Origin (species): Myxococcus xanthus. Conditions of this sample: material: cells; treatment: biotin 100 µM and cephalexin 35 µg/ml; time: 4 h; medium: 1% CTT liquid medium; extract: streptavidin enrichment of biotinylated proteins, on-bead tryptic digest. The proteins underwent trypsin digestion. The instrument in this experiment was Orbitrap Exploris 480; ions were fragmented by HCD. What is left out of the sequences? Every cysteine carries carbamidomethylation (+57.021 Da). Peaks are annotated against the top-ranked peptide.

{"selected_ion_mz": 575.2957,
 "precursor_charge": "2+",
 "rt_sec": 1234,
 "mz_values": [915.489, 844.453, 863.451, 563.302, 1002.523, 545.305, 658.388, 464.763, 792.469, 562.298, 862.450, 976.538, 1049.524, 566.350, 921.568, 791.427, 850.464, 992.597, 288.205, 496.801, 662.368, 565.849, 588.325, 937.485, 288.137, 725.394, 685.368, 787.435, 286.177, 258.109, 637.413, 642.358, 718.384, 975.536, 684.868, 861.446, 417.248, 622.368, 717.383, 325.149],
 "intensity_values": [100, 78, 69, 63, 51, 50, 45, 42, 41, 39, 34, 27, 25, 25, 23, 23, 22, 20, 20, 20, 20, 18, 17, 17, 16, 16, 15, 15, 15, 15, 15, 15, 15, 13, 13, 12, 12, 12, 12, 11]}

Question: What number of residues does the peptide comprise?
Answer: 10 residues.

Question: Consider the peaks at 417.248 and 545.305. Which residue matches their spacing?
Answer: The distance between the peaks is 128.057, which fits the residue mass of glutamine (Q), 128.059.

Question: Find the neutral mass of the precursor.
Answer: 1148.577 Da; that is (m/z − 1.00728) times 2.

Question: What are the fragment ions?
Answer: 288.205 [y2 +LR], 417.248 [y3 +E], 545.305 [y4 +Q], 658.388 [y5 +I], 787.435 [y6 +E], 844.453 [y7 +G], 915.489 [y8 +A], 1002.523 [y9 +S], 288.137 [b3-H2O], 258.109 [int. AGE]

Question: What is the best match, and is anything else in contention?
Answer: FSAGEIQELR
Confidence: confident, 99%